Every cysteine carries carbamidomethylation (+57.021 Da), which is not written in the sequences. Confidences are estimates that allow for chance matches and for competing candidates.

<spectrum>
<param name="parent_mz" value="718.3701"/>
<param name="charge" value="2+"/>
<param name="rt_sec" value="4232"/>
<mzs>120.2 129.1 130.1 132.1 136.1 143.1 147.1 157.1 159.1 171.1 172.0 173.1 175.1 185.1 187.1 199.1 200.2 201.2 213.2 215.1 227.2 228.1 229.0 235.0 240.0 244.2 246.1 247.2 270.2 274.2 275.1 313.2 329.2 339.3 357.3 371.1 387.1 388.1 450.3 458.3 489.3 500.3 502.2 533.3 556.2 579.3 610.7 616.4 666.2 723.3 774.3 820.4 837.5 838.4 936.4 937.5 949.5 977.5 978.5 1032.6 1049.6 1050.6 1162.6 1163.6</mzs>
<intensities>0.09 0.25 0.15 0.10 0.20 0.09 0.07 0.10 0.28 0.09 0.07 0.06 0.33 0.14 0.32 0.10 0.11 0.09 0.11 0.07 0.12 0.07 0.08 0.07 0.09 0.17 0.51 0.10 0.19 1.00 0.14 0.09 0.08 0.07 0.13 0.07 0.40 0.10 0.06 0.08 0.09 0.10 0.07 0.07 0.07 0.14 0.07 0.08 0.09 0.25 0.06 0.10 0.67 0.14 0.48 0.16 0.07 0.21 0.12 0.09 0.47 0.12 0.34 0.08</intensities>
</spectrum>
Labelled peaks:
175.1 → y1 +R
666.2 → y5
723.3 → y6 +G
837.5 → y7 +N
936.4 → y8 +V
1049.6 → y9 +L
1162.6 → y10 +L
274.2 → b2 +SW
387.1 → b3 +L
500.3 → b4 +L
157.1 → y1-H2O
450.3 → y3-NH3
820.4 → y7-NH3
246.1 → a2
136.1 → immonium Y
159.1 → immonium W
388.1 → b3 iso1
838.4 → y7 iso1
937.5 → y8 iso1
1050.6 → y9 iso1
1163.6 → y10 iso1
Possible identities:
  SWLLVNGAQYER - 99%
Mods: none | Molecular formula: C65H98N18O19 | Mass error: +0.1 ppm | Matched intensity: 57% | Species: Mycolicibacterium smegmatis | Neutral mass: 1434.726 Da

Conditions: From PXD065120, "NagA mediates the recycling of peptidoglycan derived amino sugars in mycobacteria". The origin of the sample is Mycolicibacterium smegmatis. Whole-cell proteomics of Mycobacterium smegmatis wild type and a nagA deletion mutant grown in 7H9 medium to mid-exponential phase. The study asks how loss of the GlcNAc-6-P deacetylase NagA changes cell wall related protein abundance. Experimental condition: material: whole cells; medium: Middlebrook 7H9; time: mid-exponential phase (OD600 0.8); genotype: wild type. The proteins had been digested by trypsin. The spectra were recorded on Orbitrap Fusion. Low-resolution MS/MS; allow 0.5 m/z on fragment masses.